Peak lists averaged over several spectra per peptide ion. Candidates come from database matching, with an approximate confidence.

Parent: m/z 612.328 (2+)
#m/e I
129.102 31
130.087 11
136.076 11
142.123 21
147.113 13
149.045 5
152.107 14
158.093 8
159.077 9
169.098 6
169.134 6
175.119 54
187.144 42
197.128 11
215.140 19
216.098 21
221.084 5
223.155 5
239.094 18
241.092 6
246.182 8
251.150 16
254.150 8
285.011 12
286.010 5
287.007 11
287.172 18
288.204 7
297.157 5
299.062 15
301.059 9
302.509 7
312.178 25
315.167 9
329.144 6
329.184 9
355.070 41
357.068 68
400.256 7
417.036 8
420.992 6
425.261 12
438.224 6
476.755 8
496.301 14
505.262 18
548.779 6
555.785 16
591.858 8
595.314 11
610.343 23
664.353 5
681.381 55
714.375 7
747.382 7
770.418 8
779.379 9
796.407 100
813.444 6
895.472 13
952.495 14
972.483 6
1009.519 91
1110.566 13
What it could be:
* LTGGVDANALHR (prob. 0.99)
Calculated monoisotopic mass: 1222.6418 Da | Explained intensity: 59% | Protein: Transcription termination factor Rho (rho, P0AG30) | Organism: Escherichia coli | Residues the ladder does not order: none
Fragment matches:
158.09 y1-17
159.08 int(TG)
175.12 y1
187.14 a2
197.13 b2-18
215.14 b2
216.10 int(TGG)
223.16 int(LH-28)
251.15 int(LH)
254.15 b3-18
312.18 y2
315.17 int(TGGV)
329.14 int(GGVD)
329.18 b4
425.26 y3
476.76 y9^2
496.30 y4
505.26 y10^2
555.79 y11^2
610.34 y5
664.35 y6-17
681.38 y6
779.38 y7-17
796.41 y7
895.47 y8
952.50 y9
1009.52 y10
1110.57 y11

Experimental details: The sample under study is from Escherichia coli. For these spectra the fragmentation method was HCD.